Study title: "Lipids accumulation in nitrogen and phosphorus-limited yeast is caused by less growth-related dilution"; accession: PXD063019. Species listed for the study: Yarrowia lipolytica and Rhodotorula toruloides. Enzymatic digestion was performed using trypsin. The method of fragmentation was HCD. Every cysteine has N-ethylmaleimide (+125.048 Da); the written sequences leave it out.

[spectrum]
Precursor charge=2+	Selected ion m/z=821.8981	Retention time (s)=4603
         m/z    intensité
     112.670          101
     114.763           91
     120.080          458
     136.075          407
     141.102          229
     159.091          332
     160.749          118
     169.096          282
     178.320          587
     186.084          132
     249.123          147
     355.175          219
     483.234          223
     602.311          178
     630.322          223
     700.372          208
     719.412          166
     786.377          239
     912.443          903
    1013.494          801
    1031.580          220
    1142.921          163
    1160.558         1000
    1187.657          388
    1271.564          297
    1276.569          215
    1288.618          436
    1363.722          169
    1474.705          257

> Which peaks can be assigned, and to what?
912.44: y8
1013.49: y9 +T
1160.56: y10 +F
1288.62: y11 +Q
1474.71: y12 +W
786.38: y13^2+ +P
169.10: b2 +AP
355.18: b3 +W
483.23: b4 +Q
141.10: a2
249.12: internal FT
120.08: imm F
136.08: imm Y
159.09: imm W

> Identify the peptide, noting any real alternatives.
APWQFTPDAFTYAK, almost certain, 99%

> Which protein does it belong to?
BY PROTMAP: gi|472588711|gb|EMS26183.1| zinc finger, RING-type protein [Rhodosporidium toruloides NP11] gi|647396501|emb|CDR38769.1| RHTO0S03e13036g1_1 [Rhodosporidium toruloides] (FGENESH: predicted gene_17.8, A0A0K3CNW0, Rhodotorula toruloides), residues 282 to 295 (not unique: other genes encoding it, 2).